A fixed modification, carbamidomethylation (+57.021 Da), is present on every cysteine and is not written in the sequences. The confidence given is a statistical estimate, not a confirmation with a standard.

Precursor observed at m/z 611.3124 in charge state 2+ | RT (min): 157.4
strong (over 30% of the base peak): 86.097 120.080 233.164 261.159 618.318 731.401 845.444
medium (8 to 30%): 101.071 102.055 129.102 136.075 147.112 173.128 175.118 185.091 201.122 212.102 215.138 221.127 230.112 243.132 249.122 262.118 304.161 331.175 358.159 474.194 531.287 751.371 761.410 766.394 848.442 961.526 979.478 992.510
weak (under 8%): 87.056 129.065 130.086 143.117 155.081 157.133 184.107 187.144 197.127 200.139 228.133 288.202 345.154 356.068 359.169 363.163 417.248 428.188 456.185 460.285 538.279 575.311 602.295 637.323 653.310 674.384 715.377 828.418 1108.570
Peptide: GATFNLSNLRE (confidence 99%)
Molecular formula: C52H84N16O18; Calculated monoisotopic mass: 1220.6149 Da; Precursor error: -3.8 ppm; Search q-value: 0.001; Neutral mass: 1220.610 Da; Termini: one end was not made by the enzyme; Order not fixed by the main ion series: G1-A2, N8-L9, R10-E11
Ion assignments: 86.097 [imm L/I], 87.056 [imm N], 101.071 [a_2], 102.055 [imm E], 120.080 [imm F], 129.065 [b_2], 173.128 [int(LS-CO)], 200.139 [int(NL-CO)], 201.122 [int(LS)], 212.102 [b_3-H2O], 221.127 [int(TF-CO)], 228.133 [int(NL)], 230.112 [b_3], 249.122 [int(TF)], 262.118 [int(FN)], 304.161 [y_2], 345.154 [int(TFN-H2O)], 359.169 [b_4-H2O], 363.163 [int(TFN)], 474.194 [b_5-NH3], 531.287 [y_4], 538.279 [y_9-H2O^2], 618.318 [y_5], 731.401 [y_6], 828.418 [y_7-NH3], 845.444 [y_7], 992.510 [y_8]

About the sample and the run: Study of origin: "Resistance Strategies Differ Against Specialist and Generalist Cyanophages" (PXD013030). Protease for the digest: trypsin. MS2 spectra: HCD, acquired on Q Exactive.